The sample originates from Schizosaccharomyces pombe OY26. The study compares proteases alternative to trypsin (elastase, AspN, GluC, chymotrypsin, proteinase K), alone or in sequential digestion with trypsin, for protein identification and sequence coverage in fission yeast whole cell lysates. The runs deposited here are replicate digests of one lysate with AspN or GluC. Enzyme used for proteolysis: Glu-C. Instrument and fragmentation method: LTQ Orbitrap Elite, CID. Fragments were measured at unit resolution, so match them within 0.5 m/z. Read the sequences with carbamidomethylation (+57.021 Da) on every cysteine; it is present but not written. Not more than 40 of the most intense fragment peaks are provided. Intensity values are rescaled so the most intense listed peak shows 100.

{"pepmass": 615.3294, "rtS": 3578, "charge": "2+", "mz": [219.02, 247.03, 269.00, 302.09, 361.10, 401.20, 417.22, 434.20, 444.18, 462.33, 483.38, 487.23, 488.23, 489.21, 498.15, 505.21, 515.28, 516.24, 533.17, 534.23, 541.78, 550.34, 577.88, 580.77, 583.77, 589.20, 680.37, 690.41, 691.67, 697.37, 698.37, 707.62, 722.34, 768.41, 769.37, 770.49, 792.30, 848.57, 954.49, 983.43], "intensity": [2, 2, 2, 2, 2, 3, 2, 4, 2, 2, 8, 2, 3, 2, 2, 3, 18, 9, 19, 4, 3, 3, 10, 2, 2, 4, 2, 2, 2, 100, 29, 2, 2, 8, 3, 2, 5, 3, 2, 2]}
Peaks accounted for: 697.37 [y6], 768.41 [y7], 983.43 [y9], 247.03 [b2], 361.10 [b3], 533.17 [b5], 954.49 [b9], 444.18 [b4-H2O], 515.28 [b5-H2O], 219.02 [a2], 434.20 [a4], 505.21 [a5], 534.23 [b5+i], 698.37 [y6+i], 769.37 [y7+i]
Putative peptide: FVNTAPPKVQE
Probability correct: 0.99
Elemental formula: C56H88N14O17
Calculated mass: 1228.6452 Da
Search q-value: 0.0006
Residues whose order the peaks leave open: F1-V2, P6-V9, Q10-E11